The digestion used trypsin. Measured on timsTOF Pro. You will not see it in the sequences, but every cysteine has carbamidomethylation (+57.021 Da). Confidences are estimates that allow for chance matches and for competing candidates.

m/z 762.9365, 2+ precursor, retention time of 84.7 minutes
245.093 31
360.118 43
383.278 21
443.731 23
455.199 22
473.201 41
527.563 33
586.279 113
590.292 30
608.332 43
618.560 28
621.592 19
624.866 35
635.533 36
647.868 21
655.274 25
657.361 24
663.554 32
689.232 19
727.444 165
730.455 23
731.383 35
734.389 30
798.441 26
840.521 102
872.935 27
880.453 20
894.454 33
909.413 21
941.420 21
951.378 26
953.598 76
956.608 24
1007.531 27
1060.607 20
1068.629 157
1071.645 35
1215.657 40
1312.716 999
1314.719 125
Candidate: LVPM[+15.9949]DILPTQLLR
Probability correct: 99%
Mods: oxidation on M4 | Molecular formula: C69H121N17O19S | Matched intensity: 65% | Cleavages seen: 6 of 12 | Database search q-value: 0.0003 | Observed mass: 1523.858 Da | Order not fixed by the main ion series: L1-V2, P8-R13
Peak annotations:
245.093 31 int. PM[+15.9949]
360.118 43 int. PM[+15.9949]D
383.278 21 n/a
443.731 23 n/a
455.199 22 n/a
473.201 41 int. PM[+15.9949]DI
527.563 33 n/a
586.279 113 n/a
590.292 30 n/a
608.332 43 y10^2+
618.560 28 n/a
621.592 19 n/a
624.866 35 n/a
635.533 36 n/a
647.868 21 y11-18^2+
655.274 25 n/a
657.361 24 n/a
663.554 32 n/a
689.232 19 n/a
727.444 165 y6
730.455 23 n/a
731.383 35 n/a
734.389 30 n/a
798.441 26 b7
840.521 102 y7
872.935 27 n/a
880.453 20 n/a
894.454 33 n/a
909.413 21 n/a
941.420 21 n/a
951.378 26 n/a
953.598 76 y8
956.608 24 n/a
1007.531 27 n/a
1060.607 20 n/a
1068.629 157 y9
1071.645 35 n/a
1215.657 40 y10
1312.716 999 y11
1314.719 125 n/a